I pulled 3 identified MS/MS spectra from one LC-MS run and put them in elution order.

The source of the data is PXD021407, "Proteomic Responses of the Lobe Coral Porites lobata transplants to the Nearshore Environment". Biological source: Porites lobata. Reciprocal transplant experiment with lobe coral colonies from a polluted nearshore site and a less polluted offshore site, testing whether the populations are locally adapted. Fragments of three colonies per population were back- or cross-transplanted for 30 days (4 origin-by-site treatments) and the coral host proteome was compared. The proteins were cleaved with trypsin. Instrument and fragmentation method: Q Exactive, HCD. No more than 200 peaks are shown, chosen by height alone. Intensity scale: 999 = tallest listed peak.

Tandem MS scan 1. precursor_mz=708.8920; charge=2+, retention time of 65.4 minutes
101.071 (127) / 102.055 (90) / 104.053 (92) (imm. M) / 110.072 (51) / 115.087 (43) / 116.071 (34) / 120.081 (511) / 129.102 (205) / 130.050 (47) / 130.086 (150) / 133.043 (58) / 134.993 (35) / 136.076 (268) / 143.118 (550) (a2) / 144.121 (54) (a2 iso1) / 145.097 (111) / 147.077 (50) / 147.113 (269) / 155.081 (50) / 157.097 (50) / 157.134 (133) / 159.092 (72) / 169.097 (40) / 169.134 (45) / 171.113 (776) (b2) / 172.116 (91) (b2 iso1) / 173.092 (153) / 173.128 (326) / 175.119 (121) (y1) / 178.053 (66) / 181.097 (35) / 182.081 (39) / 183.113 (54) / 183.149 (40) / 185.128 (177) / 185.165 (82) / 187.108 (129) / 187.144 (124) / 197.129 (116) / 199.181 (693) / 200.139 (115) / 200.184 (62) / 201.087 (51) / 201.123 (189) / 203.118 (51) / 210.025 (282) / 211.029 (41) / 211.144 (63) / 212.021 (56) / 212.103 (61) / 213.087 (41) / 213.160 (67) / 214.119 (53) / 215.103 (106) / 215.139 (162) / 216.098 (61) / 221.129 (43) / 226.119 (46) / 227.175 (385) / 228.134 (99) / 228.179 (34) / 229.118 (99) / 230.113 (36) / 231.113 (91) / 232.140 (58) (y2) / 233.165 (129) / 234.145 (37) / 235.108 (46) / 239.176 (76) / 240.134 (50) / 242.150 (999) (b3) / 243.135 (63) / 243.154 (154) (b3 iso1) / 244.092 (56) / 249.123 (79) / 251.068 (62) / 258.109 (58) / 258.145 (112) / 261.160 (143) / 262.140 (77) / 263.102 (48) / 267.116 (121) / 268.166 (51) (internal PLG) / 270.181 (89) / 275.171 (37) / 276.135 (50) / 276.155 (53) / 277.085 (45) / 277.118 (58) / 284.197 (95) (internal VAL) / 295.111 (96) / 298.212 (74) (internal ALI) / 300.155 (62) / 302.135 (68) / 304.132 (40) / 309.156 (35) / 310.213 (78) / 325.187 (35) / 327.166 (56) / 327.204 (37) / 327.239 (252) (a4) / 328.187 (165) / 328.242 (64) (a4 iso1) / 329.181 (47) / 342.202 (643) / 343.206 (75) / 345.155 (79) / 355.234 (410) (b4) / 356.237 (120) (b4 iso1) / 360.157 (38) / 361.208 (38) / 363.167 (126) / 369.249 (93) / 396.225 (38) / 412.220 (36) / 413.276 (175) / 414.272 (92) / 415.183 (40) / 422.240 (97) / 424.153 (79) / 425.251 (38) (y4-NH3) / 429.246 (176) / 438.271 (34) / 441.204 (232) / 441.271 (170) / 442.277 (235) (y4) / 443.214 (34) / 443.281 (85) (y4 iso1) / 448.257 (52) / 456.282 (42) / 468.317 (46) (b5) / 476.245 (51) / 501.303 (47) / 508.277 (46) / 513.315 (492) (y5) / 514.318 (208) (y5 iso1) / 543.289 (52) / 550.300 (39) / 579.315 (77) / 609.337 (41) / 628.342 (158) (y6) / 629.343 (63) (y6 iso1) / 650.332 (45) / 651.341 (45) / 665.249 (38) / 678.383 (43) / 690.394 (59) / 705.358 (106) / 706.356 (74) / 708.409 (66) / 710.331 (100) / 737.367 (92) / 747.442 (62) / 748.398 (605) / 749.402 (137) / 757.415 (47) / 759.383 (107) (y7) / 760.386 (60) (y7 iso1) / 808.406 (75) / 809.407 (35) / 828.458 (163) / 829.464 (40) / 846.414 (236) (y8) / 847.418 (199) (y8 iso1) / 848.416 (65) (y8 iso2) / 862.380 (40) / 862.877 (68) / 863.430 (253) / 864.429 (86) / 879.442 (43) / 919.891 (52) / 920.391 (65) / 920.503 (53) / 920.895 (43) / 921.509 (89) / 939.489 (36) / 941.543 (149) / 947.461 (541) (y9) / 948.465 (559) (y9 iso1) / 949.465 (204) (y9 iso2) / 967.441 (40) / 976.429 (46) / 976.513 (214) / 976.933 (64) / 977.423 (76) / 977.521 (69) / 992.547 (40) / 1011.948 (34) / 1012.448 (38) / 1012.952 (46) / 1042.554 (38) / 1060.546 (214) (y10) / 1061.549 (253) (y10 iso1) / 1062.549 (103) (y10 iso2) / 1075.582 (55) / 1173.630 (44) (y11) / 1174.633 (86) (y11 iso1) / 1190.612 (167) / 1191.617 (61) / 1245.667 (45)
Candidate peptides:
1) AVALITSMDAPLGR isolated at M+2 | 0.99
Intensity explained: 34%; Measured neutral mass: 1415.769 Da (M+2 peak)

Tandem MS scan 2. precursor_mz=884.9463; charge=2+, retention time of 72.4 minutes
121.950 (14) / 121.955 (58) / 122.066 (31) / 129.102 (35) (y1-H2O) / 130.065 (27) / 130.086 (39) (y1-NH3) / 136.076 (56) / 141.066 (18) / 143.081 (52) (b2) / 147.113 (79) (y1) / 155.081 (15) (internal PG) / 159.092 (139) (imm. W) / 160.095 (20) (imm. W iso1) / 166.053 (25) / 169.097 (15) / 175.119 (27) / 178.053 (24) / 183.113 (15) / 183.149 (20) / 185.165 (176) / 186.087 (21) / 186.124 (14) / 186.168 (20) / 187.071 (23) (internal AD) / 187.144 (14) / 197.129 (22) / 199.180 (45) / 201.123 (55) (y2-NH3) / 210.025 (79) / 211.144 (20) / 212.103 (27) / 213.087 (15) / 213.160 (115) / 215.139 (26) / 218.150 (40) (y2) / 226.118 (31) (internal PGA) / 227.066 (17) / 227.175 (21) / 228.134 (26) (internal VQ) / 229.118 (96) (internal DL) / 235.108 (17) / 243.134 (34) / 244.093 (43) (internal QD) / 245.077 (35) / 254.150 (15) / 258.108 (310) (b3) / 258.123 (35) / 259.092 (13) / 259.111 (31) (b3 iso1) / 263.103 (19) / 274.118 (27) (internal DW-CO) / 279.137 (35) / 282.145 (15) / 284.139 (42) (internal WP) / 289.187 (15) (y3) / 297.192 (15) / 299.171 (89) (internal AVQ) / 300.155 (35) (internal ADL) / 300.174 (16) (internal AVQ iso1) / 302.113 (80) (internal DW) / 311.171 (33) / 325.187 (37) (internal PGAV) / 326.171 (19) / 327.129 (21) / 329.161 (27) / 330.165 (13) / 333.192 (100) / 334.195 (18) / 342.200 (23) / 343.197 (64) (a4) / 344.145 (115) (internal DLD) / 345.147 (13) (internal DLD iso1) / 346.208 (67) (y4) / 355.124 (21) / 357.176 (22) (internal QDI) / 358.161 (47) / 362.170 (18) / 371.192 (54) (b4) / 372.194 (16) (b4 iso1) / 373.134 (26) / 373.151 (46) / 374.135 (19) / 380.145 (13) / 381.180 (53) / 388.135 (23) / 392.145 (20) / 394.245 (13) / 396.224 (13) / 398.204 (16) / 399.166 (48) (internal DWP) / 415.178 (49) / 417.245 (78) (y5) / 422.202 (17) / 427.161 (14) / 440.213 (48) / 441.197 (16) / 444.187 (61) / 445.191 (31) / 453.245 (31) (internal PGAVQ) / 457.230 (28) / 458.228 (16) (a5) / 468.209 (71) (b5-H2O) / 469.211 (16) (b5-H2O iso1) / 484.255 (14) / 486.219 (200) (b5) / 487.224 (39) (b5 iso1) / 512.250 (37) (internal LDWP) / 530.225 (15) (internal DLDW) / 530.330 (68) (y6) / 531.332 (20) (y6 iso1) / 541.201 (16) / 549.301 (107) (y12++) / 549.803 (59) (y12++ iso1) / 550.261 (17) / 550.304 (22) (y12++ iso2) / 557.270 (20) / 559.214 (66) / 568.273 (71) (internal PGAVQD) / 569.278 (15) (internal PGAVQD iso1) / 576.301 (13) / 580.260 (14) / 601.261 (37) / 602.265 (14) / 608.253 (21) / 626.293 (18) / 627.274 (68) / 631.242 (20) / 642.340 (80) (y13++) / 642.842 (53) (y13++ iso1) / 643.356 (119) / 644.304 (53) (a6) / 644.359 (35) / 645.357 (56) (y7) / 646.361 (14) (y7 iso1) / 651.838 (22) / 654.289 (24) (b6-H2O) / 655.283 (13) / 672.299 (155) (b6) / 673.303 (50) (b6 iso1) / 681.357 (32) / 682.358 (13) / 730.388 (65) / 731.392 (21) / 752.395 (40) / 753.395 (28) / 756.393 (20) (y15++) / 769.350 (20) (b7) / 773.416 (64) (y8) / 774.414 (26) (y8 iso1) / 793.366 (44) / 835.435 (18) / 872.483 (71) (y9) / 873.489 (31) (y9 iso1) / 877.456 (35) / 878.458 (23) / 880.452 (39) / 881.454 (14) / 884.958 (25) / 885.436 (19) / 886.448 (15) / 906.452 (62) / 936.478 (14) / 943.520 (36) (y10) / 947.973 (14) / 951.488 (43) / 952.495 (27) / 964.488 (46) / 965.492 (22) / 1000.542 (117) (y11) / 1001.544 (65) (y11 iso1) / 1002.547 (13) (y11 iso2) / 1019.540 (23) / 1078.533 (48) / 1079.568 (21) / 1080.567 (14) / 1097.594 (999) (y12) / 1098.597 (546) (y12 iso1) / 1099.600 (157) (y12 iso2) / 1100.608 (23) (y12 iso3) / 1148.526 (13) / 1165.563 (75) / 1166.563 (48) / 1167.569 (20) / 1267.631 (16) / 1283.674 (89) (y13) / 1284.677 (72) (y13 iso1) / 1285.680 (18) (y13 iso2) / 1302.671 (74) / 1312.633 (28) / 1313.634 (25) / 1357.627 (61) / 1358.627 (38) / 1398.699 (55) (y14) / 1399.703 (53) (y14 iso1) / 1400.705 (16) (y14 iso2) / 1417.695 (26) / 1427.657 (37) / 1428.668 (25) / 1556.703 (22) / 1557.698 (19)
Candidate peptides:
1) AADLDWPGAVQDIAGAAK | 0.99
Intensity explained: 59%; Measured neutral mass: 1767.878 Da

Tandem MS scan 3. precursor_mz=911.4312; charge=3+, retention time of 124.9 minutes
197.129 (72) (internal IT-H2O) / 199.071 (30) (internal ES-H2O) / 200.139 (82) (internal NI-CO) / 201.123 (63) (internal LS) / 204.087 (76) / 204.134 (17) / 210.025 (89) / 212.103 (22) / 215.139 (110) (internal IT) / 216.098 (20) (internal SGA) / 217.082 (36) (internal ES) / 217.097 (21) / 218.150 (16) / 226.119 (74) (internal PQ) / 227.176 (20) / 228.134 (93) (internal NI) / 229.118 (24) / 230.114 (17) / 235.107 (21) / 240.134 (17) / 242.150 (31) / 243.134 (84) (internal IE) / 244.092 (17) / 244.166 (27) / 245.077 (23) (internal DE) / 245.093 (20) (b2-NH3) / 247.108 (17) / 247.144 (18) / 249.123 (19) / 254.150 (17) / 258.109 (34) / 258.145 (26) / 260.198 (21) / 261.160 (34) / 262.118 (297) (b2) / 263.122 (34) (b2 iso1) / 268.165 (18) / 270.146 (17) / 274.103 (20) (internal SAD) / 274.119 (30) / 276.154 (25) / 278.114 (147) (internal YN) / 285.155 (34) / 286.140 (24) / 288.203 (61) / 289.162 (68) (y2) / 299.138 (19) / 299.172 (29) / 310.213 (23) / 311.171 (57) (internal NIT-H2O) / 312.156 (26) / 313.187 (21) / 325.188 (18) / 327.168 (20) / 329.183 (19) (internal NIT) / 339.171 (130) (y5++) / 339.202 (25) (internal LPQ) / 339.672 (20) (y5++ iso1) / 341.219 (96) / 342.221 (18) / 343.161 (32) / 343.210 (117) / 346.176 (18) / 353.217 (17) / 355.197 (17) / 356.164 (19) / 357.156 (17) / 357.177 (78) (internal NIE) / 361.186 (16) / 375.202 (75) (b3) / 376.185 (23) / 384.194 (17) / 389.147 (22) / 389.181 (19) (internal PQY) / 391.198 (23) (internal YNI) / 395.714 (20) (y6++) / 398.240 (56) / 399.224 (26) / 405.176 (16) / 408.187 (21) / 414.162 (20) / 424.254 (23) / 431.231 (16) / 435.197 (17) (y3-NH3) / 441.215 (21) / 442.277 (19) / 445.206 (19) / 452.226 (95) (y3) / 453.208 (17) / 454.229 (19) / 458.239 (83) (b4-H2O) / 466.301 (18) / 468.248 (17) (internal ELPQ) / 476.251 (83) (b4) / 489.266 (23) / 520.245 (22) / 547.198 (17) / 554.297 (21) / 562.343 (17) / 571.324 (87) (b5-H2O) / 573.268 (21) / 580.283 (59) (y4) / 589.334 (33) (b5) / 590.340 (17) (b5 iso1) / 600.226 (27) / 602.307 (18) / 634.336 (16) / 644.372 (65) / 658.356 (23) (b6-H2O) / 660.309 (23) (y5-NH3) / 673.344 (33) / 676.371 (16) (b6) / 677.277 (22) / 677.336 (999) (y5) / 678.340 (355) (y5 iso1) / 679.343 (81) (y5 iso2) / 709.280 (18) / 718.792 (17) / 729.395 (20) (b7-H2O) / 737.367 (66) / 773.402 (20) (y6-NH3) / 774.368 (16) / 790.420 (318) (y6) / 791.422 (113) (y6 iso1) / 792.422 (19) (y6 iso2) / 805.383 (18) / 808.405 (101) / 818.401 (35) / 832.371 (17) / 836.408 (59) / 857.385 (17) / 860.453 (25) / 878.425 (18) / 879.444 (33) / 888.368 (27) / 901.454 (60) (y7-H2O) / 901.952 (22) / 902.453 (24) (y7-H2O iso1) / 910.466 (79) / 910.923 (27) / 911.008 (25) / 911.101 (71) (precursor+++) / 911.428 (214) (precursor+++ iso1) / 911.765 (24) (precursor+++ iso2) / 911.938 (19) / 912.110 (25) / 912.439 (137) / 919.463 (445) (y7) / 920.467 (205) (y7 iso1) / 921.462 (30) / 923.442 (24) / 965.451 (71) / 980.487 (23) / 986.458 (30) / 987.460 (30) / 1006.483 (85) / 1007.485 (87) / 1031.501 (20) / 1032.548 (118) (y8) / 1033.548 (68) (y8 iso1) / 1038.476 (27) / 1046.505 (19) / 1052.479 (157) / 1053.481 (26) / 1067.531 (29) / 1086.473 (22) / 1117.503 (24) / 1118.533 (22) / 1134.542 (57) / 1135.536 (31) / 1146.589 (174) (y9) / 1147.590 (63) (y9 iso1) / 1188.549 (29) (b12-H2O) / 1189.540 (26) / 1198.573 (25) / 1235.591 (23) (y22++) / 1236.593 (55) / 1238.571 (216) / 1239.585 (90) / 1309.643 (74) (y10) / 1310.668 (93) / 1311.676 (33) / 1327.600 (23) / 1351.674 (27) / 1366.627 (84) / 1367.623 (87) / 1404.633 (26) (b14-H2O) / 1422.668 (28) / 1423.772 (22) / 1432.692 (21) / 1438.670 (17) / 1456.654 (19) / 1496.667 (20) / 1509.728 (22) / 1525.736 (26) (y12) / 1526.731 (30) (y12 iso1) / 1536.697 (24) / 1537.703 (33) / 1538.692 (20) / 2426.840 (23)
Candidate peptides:
1) FNITLSADESGASEYNIELPQYNR isolated at M+1 | 0.99
Intensity explained: 56%; Measured neutral mass: 2731.272 Da (M+1 peak)